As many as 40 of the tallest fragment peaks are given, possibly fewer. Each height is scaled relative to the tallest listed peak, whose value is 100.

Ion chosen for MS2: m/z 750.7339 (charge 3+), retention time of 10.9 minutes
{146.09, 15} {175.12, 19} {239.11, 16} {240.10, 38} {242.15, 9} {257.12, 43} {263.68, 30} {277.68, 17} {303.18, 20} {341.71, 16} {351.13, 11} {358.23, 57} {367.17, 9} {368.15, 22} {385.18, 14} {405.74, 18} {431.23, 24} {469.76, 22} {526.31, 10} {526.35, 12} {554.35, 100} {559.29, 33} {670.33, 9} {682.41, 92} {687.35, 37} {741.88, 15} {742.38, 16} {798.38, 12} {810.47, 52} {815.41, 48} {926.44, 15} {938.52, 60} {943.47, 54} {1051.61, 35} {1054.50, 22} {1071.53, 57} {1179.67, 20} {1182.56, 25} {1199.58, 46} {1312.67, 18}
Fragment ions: 554.35 [b3], 682.41 [b4], 938.52 [b6], 1071.53 [y8], 358.23 [b1], 943.47 [y7], 810.47 [b5], 815.41 [y6], 1199.58 [y9], 257.12 [internal-QQ], 687.35 [y5], 1051.61 [b7], 559.29 [y4], 1182.56 [y9-NH3], 431.23 [y3], 1054.50 [y8-NH3], 303.18 [y2], 1179.67 [b8], 175.12 [y1], 1312.67 [y10], 926.44 [y7-NH3], 385.18 [internal-QQQ], 798.38 [y6-NH3], 526.35 [a3], 242.15 [internal-QL], 670.33 [y5-NH3]
Proposed sequence: [TMT6plex]-QPVQQQLQQQQQQQQR
Confidence: 99%
Mods: a TMT 6/10/11-plex tag on the N-terminus; Error: -1.3 ppm; Bond coverage: 14 of 15; Species: Chaetomium thermophilum; Measured neutral mass: 2249.180 Da; Residues the ladder does not order: P2-V3

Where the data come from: Sampled organism(s): Thermochaetoides thermophila. Conditions of this sample: strain: CGMCC 3.17990; material: mycelium; medium: CCM medium; time: 3 days growth; temperature: 30, 50 and 55 °C mixed in one TMT set; fraction: 10. Peptides were produced with trypsin as the protease. Spectra were acquired by HCD fragmentation; the instrument was Q Exactive Plus.